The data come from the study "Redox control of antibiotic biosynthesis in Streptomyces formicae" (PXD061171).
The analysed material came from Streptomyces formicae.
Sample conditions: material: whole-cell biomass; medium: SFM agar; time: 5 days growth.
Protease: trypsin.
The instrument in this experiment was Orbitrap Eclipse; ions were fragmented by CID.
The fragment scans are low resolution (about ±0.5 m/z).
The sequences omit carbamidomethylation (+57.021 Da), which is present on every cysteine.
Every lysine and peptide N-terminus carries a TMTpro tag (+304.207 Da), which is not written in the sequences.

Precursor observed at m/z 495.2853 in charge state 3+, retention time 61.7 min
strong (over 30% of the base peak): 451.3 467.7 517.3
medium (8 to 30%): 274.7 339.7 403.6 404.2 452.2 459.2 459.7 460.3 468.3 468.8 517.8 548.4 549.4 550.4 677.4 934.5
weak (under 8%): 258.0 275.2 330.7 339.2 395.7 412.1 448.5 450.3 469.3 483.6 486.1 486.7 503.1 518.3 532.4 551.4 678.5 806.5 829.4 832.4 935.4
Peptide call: EGWEQVK
How sure: secure, 99%
Backbone bonds with an ion: 4 of 6
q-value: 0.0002
Neutral mass: 1482.834 Da
Explained peaks: {"y1": 451.3, "b6^2": 517.3, "b5^2": 467.7, "b4^2": 403.6, "b5-H2O^2 or b5-NH3^2": 459.2, "y2": 550.4, "b5": 934.5, "y1 M+1": 452.2, "b3": 677.4, "b5 M+1": 935.4, "b4": 806.5, "y2-H2O": 532.4, "y2 M+1": 551.4}